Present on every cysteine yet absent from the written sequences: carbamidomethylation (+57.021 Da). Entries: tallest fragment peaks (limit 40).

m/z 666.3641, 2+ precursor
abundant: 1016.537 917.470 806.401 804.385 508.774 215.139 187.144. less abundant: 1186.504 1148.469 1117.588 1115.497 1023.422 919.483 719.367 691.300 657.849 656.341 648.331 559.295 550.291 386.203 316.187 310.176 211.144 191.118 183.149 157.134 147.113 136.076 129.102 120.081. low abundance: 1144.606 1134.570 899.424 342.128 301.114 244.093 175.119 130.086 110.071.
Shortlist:
1) TLTPLSAGATASGGK: confident
Molecular formula: C56H98N16O21
Precursor mass error: +3.3 ppm
Share of listed intensity explained: 58%
Backbone bonds with an ion: 7 of 14
Precursor neutral mass: 1330.714 Da
Fragment matches: y1-H2O+ at 129.102; y1-NH3+ at 130.086; y1+ at 147.113; int. PL-CO at 183.149; a2+ at 187.144; int. PL at 211.144; b2+ at 215.139; b3+ at 316.187; y12++ at 508.774; y13-H2O++ at 550.291; y13++ at 559.295; y8+ at 648.331; prec-NH3++ at 657.849; y9+ at 719.367; y10+ at 806.401; y11+ at 919.483; y12+ at 1016.537; y13+ at 1117.588
Apparently also in the isolation window: GEGGILINSEGER (2+, m/z 665.83): y1+ at 175.119; b3+ at 244.093; b4+ at 301.114; y6+ at 691.300; y7+ at 804.385; y8+ at 917.470

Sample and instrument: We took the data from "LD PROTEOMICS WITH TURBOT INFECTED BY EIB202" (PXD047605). Sampled organism(s): Scophthalmus maximus. Recorded for this sample: material: liver lipid droplets; time: 48 hours post-injection; treatment: PBS injection (control). The proteins underwent trypsin digestion. The mass spectrometer used was Q Exactive HF, with HCD as the fragmentation method.